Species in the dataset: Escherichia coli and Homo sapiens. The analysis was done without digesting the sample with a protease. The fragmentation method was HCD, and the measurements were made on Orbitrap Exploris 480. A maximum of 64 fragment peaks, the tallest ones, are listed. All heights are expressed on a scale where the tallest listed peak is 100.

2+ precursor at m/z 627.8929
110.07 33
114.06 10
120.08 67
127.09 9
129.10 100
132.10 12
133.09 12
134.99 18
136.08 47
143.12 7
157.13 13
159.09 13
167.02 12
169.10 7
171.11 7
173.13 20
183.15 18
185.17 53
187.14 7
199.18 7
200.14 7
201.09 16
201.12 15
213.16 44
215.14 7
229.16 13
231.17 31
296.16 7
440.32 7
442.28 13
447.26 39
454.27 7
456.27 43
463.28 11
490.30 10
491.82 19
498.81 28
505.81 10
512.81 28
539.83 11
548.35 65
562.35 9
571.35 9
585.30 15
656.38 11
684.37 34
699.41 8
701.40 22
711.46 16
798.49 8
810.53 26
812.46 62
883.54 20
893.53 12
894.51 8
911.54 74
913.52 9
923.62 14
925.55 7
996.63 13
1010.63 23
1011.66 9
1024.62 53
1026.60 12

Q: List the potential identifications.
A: [+42.0106]-ASLDRVKVLVL, probability 99%

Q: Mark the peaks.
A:
132.10 → y1
231.17 → y2
114.06 → b1
201.09 → b2
585.30 → b5
684.37 → b6
812.46 → b7
911.54 → b8
456.27 → b8^2+
1024.62 → b9
512.81 → b9^2+
562.35 → b10^2+
213.16 → y2-H2O
296.16 → b3-H2O
893.53 → b8-H2O
894.51 → b8-NH3
447.26 → b8-H2O^2+
656.38 → a6
883.54 → a8
440.32 → int VKVL

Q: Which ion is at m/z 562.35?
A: The signal at m/z 562.35 is annotated b10^2+: the first 10 residues (ASLDRVKVLV), charge 2+.

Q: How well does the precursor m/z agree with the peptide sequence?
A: theoretical_mz=627.8926; error=+0.4 ppm.